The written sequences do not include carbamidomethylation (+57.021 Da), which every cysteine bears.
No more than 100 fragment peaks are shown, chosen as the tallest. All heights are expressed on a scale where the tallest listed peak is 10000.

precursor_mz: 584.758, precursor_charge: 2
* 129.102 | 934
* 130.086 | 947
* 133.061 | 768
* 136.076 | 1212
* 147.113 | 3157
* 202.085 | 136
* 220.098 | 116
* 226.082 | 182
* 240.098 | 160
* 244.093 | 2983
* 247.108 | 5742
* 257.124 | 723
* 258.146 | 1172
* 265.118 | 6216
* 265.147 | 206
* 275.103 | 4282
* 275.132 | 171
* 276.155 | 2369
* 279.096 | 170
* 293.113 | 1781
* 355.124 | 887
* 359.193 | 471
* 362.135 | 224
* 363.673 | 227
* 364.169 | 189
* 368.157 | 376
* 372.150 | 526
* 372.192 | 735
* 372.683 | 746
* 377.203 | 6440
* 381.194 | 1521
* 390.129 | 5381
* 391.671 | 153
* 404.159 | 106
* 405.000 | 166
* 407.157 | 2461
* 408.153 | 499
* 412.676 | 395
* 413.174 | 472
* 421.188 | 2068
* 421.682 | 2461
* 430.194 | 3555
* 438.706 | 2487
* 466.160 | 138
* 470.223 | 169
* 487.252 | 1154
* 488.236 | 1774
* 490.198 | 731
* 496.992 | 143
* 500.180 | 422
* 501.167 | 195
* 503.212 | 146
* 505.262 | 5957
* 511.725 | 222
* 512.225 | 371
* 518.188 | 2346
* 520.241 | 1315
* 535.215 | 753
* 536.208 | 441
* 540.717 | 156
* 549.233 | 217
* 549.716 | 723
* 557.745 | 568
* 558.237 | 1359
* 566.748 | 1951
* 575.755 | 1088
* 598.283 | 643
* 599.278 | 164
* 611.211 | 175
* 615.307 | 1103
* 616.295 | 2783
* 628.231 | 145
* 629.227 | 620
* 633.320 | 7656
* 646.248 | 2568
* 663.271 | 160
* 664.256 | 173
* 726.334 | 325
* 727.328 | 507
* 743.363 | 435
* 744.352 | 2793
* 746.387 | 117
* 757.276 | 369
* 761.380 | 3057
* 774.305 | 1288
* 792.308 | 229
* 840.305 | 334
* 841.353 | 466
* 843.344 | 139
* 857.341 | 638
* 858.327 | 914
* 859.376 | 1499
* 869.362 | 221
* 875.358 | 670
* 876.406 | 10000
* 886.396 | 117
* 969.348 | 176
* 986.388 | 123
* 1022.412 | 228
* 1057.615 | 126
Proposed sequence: EYDQQQTEK (near certain, 99%)
Modified residues: none; Molecular formula: C48H73N13O21; Calculated monoisotopic mass: 1167.5044 Da; Cleavages seen: 8 of 8; Protein's organism: Homo sapiens; Precursor neutral mass: 1167.501 Da
Fragment assignments:
m/z 147.113: y1 +K
m/z 276.155: y2 +E
m/z 377.203: y3 +T
m/z 505.262: y4 +Q
m/z 633.320: y5 +Q
m/z 761.380: y6 +Q
m/z 381.194: y6²⁺
m/z 876.406: y7 +D
m/z 438.706: y7²⁺
m/z 520.241: y8²⁺ +Y
m/z 293.113: b2 +EY
m/z 664.256: b5 +DQQ
m/z 1022.412: b8 +QTE
m/z 129.102: y1-H2O
m/z 130.086: y1-NH3
m/z 258.146: y2-H2O
m/z 359.193: y3-H2O
m/z 487.252: y4-H2O
m/z 488.236: y4-NH3
m/z 615.307: y5-H2O
m/z 616.295: y5-NH3
m/z 743.363: y6-H2O
m/z 744.352: y6-NH3
m/z 372.192: y6-H2O²⁺
m/z 372.683: y6-NH3²⁺
m/z 859.376: y7-NH3
m/z 430.194: y7-NH3²⁺
m/z 511.725: y8-NH3²⁺
m/z 275.103: b2-H2O
m/z 390.129: b3-H2O
m/z 518.188: b4-H2O
m/z 646.248: b5-H2O
m/z 774.305: b6-H2O
m/z 875.358: b7-H2O
m/z 265.118: a2
m/z 575.755: precursor-H2O²⁺
m/z 244.093: int DQ
m/z 257.124: int QQ
m/z 279.096: int YD
m/z 372.150: int DQQ
m/z 407.157: int YDQ
m/z 535.215: int YDQQ
m/z 136.076: immonium Y

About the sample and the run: Source species: Homo sapiens. Method used for fragmentation: HCD.